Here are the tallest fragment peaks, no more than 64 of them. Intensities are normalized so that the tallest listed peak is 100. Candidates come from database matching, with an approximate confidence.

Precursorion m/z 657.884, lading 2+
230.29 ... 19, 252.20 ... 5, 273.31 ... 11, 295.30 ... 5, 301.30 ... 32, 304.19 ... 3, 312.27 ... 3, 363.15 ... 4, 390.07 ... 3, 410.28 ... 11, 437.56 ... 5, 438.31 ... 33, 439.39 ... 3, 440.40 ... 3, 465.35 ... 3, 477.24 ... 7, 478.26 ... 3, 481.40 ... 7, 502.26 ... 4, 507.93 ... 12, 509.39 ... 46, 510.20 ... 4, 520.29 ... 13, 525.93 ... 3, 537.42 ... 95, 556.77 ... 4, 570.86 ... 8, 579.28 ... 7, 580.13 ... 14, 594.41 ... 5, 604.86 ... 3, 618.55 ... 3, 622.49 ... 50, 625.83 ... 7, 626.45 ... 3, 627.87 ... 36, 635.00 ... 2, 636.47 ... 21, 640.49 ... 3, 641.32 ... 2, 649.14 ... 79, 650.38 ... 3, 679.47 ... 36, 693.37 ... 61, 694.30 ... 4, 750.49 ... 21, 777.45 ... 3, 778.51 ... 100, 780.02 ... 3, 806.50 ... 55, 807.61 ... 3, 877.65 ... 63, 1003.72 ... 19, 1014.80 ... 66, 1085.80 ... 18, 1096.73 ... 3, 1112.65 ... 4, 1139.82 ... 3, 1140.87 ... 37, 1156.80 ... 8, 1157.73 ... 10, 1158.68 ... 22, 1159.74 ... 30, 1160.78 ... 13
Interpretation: [+229.1629]-AHALGVPQHR
Confidence: very strong
PTMs: a TMT 6/10/11-plex tag on the N-terminus
Share of listed intensity explained: 77%
Cleavages seen: 8 of 9
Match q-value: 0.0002
Source protein: Ubiquitin-activating enzyme E1 1 (PAPYR_214, A0ABQ8UWM5)
Taxon: Paratrimastix pyriformis
Ion assignments: 778.51 = b6, 537.42 = y4, 649.14 = prec-18(2+), 1014.80 = y9, 877.65 = y8, 693.37 = y6, 806.50 = y7, 622.49 = b4, 509.39 = b3, 1140.87 = b9, 679.47 = b5, 438.31 = b2, 301.30 = b1, 750.49 = a6, 636.47 = y5, 1003.72 = b8, 520.29 = y4-17, 507.93 = y9(2+), 273.31 = a1, 410.28 = a2, 570.86 = b9(2+), 481.40 = a3, 295.30 = y2-17, 594.41 = a4, 694.30 = y6 isotope, 510.20 = b3 isotope, 312.27 = y2, 807.61 = y7 isotope

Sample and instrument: Origin (species): Paratrimastix pyriformis. Recorded for this sample: material: cells; tmt channels: differential centrifugation subcellular fractions (LOPIT). Enzyme used for proteolysis: trypsin. MS2 spectra: CID, acquired on Orbitrap Fusion. MS2 resolution: low (0.5 m/z tolerance).